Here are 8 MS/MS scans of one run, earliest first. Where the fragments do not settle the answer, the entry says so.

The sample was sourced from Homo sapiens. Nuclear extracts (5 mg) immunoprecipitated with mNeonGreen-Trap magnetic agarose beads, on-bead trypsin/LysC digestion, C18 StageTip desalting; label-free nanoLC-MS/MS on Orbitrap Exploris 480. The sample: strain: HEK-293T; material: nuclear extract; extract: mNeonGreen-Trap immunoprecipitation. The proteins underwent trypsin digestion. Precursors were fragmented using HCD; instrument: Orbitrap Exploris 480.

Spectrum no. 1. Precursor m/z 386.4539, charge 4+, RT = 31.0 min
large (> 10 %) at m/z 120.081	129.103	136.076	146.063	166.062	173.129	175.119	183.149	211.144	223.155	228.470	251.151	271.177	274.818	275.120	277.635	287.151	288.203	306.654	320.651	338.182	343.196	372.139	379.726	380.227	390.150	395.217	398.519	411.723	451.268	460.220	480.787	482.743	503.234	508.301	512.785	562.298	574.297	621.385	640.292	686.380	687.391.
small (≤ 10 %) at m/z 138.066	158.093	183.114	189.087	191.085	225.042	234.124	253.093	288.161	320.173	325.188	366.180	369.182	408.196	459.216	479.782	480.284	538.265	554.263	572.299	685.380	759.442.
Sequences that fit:
* HHDIHPINQYLR (99%)
Modifications: none | Intensity explained: 51% | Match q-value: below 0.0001 | Organism: Homo sapiens
Peak labels:
y2	288.203
Y immonium	136.076
y1	175.119
internal PI-CO	183.149
internal IH	251.151
b5	640.292
b4	503.234
y3	451.268
b5 2+	320.651
internal IH-CO	223.155
b2	275.120
y4-NH3	562.298
internal PI	211.144
y6-NH3 2+	395.217
y2-NH3	271.177
b3	390.150
b8 2+	482.743
b3-H2O	372.139
b6 2+	369.182
y1-NH3	158.093
internal HDI	366.180
internal PIN	325.188
b2 2+	138.066
internal HD	253.093
b9-NH3 2+	538.265

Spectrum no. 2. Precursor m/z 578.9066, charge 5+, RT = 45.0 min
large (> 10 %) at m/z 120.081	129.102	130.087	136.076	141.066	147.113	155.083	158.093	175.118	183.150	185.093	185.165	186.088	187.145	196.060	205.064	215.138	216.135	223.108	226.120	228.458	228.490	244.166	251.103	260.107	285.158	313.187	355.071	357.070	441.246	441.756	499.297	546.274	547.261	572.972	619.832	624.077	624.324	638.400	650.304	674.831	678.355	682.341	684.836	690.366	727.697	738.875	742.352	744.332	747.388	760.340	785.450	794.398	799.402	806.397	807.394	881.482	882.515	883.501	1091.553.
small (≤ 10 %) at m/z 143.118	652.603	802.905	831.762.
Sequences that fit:
* NAVLPSKPLQDREAMDDKPGVSGQLPK (90%)
Modifications: none | Intensity explained: 30% | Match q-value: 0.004 | Organism: Homo sapiens
Peak labels:
y1-H2O	129.102
y9	882.515
a2	158.093
y2	244.166
y9 2+	441.756
y1	147.113
y20 3+	727.697
b2	186.088
b3	285.158
internal PSK	313.187
y8	785.450
y1-NH3	130.087
y22 3+	799.402
y23 3+	831.762

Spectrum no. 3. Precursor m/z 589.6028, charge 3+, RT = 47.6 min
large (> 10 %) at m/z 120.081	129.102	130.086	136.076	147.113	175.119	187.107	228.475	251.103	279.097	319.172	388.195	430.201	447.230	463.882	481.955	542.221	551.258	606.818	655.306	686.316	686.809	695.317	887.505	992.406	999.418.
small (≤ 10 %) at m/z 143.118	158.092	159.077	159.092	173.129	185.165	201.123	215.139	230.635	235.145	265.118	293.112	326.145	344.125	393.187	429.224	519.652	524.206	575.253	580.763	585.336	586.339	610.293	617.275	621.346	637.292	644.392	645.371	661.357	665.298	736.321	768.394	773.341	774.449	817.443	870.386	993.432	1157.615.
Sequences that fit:
* DYVPDRMDWERER (90%)
Modifications: none | Intensity explained: 41% | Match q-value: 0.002 | Organism: Homo sapiens
Peak labels:
Y immonium	136.076
y1	175.119
a2	251.103
y10-NH3 2+	686.809
y5 2+	388.195
b2	279.097
y10 2+	695.317
y12 3+	551.258
y10-H2O 2+	686.316
y10 3+	463.882
b8	992.406
y1-NH3	158.092
y8-NH3 2+	580.763
W immonium	159.092
y3 2+	230.635

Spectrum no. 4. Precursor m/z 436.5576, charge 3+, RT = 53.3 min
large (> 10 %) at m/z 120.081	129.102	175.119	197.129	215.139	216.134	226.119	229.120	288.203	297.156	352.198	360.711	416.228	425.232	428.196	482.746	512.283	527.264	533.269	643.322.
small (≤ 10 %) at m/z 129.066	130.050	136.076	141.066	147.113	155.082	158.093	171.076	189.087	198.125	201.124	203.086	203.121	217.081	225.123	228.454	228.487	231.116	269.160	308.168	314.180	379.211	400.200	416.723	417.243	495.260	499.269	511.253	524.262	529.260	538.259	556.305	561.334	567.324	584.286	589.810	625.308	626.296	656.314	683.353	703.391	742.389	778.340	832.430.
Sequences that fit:
* ELTDEFRELR (99%)
Modifications: none | Intensity explained: 42% | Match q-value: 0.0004 | Organism: Homo sapiens
Peak labels:
y8 2+	533.269
y7 2+	482.746
y6 2+	425.232
y2	288.203
y5 2+	360.711
y1	175.119
a2	215.139
F immonium	120.081
y5-NH3 2+	352.198
y6-H2O 2+	416.228
internal TD	217.081
y9 2+	589.810
y8-H2O 2+	524.262
b2-H2O	225.123
y6-NH3 2+	416.723
y5-NH3	703.391
y3	417.243
internal TD-CO	189.087
y6-NH3	832.430
y1-NH3	158.093

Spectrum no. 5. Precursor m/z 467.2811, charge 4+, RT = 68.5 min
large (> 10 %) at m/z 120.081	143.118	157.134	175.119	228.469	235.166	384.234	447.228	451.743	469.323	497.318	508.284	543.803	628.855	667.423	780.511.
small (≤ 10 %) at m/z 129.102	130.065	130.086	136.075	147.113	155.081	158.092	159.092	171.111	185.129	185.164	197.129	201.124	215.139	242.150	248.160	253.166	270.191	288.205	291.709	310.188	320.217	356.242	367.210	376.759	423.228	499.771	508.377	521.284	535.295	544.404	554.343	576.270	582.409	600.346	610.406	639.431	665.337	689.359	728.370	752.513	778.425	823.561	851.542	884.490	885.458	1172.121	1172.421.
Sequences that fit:
* IRNLLGLALGRLEGGSAR (99%)
Modifications: none | Intensity explained: 76% | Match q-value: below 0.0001 | Organism: Homo sapiens
Peak labels:
y11 2+	543.803
y13 2+	628.855
y10 2+	508.284
b6	667.423
y9 2+	451.743
b4	497.318
y1	175.119
a4	469.323
internal LG-CO	143.118
b3	384.234
internal LA-CO	157.134
y5	447.228
b7	780.511
b5	610.406
a7	752.513
y9-NH3	885.458
internal LG	171.111
y7	689.359
y12 2+	600.346
y6	576.270
b8	851.542
a5	582.409
a6	639.431
y1-NH3	158.092
internal LA	185.129
y10-NH3 2+	499.771
internal GLA	242.150
b2-NH3	253.166
y8 2+	423.228
y11-NH3 2+	535.295
a3	356.242
b2	270.191
b3-NH3	367.210

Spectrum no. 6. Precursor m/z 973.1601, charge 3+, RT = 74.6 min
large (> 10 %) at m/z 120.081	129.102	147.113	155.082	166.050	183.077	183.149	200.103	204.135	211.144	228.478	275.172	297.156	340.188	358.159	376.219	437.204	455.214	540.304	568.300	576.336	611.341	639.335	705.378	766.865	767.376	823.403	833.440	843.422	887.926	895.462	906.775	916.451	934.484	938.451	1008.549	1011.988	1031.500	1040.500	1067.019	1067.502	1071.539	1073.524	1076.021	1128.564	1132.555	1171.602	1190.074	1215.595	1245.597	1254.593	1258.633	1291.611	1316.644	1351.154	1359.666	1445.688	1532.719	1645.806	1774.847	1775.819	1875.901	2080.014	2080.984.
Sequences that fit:
* SGDIFKVDVGGSEPASLSYLSFEGATKR (60%)
Peak labels:
y8	895.462
y11	1258.633
b20 2+	1011.988
b13	1291.611
y9	1008.549
F immonium	120.081
y10	1171.602
Probably mixed in: AQPLEDLAGFTELSETSGHTQESLTAGK (3+), giving y1 147.113, b2 200.103, y2 204.135, y3 275.172, b3 297.156, y4 376.219, y6 576.336, y7 705.378, y9 934.484, y10 1071.539, y11 1128.564, y12 1215.595, y13 1316.644, y14 1445.688, y15 1532.719, y17 1774.847

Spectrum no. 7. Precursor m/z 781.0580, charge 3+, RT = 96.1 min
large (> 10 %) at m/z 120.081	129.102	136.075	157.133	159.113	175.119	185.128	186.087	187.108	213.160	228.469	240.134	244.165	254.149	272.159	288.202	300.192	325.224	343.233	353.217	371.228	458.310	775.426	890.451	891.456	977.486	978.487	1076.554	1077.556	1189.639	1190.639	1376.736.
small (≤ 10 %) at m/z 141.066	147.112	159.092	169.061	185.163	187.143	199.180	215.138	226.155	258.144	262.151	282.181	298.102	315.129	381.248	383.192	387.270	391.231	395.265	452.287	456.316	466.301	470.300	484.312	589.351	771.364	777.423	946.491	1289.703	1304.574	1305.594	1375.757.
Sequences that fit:
* ANELLFLHVYEFDEVMFPK (90%)
Modifications: none | Intensity explained: 12% | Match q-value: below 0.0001 | Organism: Homo sapiens
Peak labels:
F immonium	120.081
y2	244.165
Y immonium	136.075
b2	186.087
y1-H2O	129.102
b2-NH3	169.061
y10	1304.574
b3	315.129
y3	391.231
y1	147.112
b3-NH3	298.102
y2-H2O	226.155
Probably mixed in: LASVLVSDWMAVIR (2+), giving y1 175.119, b2 185.128, b3 272.159, y2 288.202, b4 371.228, y3 387.270, y4 458.310, b5 484.312, y5 589.351, y6 775.426, y7 890.451, y8 977.486, y9 1076.554, y10 1189.639

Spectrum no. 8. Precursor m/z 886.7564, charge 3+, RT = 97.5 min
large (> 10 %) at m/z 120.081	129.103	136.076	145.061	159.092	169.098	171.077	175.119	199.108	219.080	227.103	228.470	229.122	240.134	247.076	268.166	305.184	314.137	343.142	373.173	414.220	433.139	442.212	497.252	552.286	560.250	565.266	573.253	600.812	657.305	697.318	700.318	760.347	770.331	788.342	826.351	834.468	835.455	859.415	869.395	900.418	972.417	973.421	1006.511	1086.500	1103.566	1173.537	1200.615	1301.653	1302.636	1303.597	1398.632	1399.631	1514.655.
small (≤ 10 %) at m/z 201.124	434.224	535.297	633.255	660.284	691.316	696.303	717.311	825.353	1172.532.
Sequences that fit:
* DMGELSPAVAQEETPPGDWLFGGVR (90%)
Modifications: none | Intensity explained: 33% | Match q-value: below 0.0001 | Organism: Homo sapiens
Peak labels:
y11 2+	600.812
y11	1200.615
y10	1103.566
y7	834.468
F immonium	120.081
y10 2+	552.286
a2	219.080
y12	1301.653
b2	247.076
b4	433.139
y9	1006.511
y1	175.119
b9	900.418
internal PAV	268.166
W immonium	159.092
y5	535.297
b6	633.255
Probably mixed in: GSLDPESIFEMMETGK (2+), giving b2 145.061, y3 305.184, b4 373.173, y4 434.224, y5 565.266, y6 696.303, y7 825.353, y8 972.417, y10 1172.532, y12 1398.632